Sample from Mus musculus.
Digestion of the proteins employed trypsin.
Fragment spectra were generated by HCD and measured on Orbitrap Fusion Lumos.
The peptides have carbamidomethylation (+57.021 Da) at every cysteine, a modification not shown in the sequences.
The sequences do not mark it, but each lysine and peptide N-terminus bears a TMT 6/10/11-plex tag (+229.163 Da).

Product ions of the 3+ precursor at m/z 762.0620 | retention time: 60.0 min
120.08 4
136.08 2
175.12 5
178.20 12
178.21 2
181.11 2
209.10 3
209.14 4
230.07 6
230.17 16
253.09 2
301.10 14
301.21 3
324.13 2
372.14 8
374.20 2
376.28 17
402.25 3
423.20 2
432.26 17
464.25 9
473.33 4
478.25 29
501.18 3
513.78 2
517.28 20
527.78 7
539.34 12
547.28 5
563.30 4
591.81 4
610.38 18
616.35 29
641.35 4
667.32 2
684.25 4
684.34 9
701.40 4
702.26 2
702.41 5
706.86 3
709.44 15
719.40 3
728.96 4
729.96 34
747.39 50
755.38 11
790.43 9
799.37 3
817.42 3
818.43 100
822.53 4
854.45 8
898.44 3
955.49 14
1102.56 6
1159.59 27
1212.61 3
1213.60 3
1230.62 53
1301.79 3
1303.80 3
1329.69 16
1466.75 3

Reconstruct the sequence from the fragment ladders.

Neutral mass 2283.164 Da (precursor m/z 762.0620, 3+).

Reading the y ions from the C-terminus, with water plus a proton (19.018) as the start:
y1 175.12: +156.10 = R
y? 432.26: +257.14 = a gap that could be R + T
y? 547.28: +115.02 = D
y? 684.34: +137.06 = H
y? 755.38: +71.04 = A
y? 854.45: +99.07 = V
y? 1102.56: +248.11 = a gap that could be F + T
y? 1159.59: +57.03 = G
y? 1230.62: +71.03 = A
y? 1466.75: +236.13 = a gap that could be H + V
End of the y ladder to MH+: 817.42 = residues not identified by this step

From the N-terminus, the b series, with one proton (1.007) as its origin:
b1 301.21: +300.20 = A with the terminal +229.16
b2 402.25: +101.04 = T
b3 517.28: +115.03 = D
b4 616.35: +99.07 = V
b5 747.39: +131.04 = M
b6 818.43: +71.04 = A
b7 955.49: +137.06 = H
b? 1329.69: +374.20 = residues not identified by this step

b 955.49 plus y 1230.62 differs from the neutral mass plus two protons by 99.07 = V
b 1329.69 plus y 1102.56 differs from the neutral mass plus two protons by 147.07 = F
b 1329.69 plus y 854.45 differs from the neutral mass plus two protons by 101.04 = T

Partial sequence: ATDVMAHVAGFTVAHD[gap 257.14]R.

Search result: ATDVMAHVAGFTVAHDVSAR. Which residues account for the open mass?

VSA weighs 257.138, for the gap of 257.14.
The peptide's calculated mass is 2283.163 Da.

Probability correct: 0.99
Fragment ions: {"y1": 175.12, "y4": 432.26, "y5": 547.28, "y6": 684.34, "y7": 755.38, "y8": 854.45, "y10": 1102.56, "y11": 1159.59, "y12": 1230.62, "y14": 1466.75, "b1": 301.21, "b2": 402.25, "b3": 517.28, "b4": 616.35, "b5": 747.39, "b6": 818.43, "b7": 955.49, "b7++": 478.25, "b8++": 527.78, "b9++": 563.30, "b10++": 591.81, "b11": 1329.69, "y6-NH3": 667.32, "y12-H2O": 1212.61, "y12-NH3": 1213.60, "b12-H2O++": 706.86, "a5": 719.40, "a6": 790.43, "AH-CO internal": 181.11, "AH internal": 209.10, "HD internal": 253.09, "AHD internal": 324.13, "VAHD internal": 423.20, "imm(F)": 120.08, "tag ion": 230.17}